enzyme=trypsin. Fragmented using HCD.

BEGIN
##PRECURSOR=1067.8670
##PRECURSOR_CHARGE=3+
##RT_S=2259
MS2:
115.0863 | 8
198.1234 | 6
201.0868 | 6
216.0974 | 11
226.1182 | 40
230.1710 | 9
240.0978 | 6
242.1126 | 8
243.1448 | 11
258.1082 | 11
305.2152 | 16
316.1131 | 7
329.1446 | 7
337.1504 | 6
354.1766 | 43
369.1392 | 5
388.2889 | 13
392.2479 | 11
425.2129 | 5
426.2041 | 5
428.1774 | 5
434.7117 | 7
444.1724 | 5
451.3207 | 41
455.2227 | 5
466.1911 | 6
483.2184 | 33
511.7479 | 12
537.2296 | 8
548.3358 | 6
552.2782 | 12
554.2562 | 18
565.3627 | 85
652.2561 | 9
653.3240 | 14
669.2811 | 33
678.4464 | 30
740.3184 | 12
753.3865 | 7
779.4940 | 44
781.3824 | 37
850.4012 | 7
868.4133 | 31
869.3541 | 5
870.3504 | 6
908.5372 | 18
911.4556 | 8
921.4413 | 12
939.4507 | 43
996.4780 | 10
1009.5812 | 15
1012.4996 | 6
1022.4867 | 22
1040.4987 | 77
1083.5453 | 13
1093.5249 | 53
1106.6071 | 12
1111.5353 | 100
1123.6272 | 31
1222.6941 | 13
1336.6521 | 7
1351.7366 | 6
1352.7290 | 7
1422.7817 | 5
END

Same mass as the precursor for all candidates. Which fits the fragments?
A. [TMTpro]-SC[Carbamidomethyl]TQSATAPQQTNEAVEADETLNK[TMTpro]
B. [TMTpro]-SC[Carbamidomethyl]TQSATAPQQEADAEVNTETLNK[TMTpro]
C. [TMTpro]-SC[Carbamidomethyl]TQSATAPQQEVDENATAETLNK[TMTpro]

(B)
Compare the matched b and y ions: 14 for A, 19 for B and 14 for C.

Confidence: 99%
Identified fragments: 1111.5353 (b8); 565.3627 (y2); 1040.4987 (b7); 1093.5249 (b8-H2O); 779.4940 (y4); 354.1766 (internal PQQ); 939.4507 (b6); 451.3207 (y1); 226.1182 (internal PQ); 781.3824 (b4); 669.2811 (internal PQQEAD); 483.2184 (internal PQQE); 868.4133 (b5); 1123.6272 (y7); 678.4464 (y3); 1022.4867 (b7-H2O); 908.5372 (y5); 554.2562 (internal PQQEA); 305.2152 (whole tag); 1009.5812 (y6); 653.3240 (b3); 1083.5453 (a8); 1222.6941 (y8); 921.4413 (b6-H2O); 552.2782 (b2); 1106.6071 (y7-NH3); 216.0974 (internal QS); 258.1082 (internal QE); 392.2479 (b1); 911.4556 (a6); 316.1131 (internal EAD); 329.1446 (internal QEA); 1352.7290 (y9 M+1); 850.4012 (b5-H2O); 753.3865 (a4); 1336.6521 (b10); 1012.4996 (a7); 1351.7366 (y9); 548.3358 (y2-NH3); 198.1234 (internal PQ-CO); 240.0978 (internal QE-H2O); 201.0868 (internal EA); 1422.7817 (y10); 425.2129 (internal APQQ); 444.1724 (internal QEAD)